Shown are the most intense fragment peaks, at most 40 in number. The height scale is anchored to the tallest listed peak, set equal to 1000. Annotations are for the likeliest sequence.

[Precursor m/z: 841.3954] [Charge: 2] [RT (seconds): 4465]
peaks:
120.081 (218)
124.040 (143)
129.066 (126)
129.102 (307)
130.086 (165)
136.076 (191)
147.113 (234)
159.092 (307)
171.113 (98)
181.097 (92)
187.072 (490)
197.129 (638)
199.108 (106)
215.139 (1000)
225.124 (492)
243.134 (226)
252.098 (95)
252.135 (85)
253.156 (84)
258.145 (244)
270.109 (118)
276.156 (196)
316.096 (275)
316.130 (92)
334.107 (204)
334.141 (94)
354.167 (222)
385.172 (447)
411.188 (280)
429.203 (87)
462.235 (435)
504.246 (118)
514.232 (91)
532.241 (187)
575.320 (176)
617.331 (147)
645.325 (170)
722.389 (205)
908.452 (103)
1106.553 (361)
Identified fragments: y1 +K 147.113; y2 +E 276.156; y3 +W 462.235; y4 +L 575.320; y5 +F 722.389; y7 +AD 908.452; y9 +PT 1106.553; b2 +EI 243.134; b4 +EG 429.203; y1-H2O 129.102; y1-NH3 130.086; y2-H2O 258.145; b2-H2O 225.124; b3-H2O 354.167; b4-H2O 411.188; a2 215.139; PT-CO internal 171.113; PT-H2O internal 181.097; EG internal 187.072; PT internal 199.108; EGM[+15.9949]-H2O internal 316.096; WE internal 316.130; EGM[+15.9949] internal 334.107; ADF internal 334.141; PTAD internal 385.172; PTADF internal 532.241; PTADFL internal 645.325; imm. F 120.081; imm. W 159.092
Ranked matches:
1. EIEGM[+15.9949]PTADFLWEK | high, 99%
Elemental formula: C76H112N16O25S
Calculated mass: 1680.7705 Da
Error: +3.4 ppm
Matched intensity: 80%
Source protein: Fructose-bisphosphate aldolase class 1 (fda, Q73QV3)
Protein's organism: Treponema denticola
Observed mass: 1680.776 Da
Order not fixed by the main ion series: E1-I2, E3-G4, P6-T7, A8-D9

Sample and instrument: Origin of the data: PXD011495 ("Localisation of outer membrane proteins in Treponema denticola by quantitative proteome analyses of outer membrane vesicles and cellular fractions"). Sample origin: Treponema denticola ATCC 35405. Proteins were digested with trypsin. The instrument in this experiment was Q Exactive; ions were fragmented by HCD.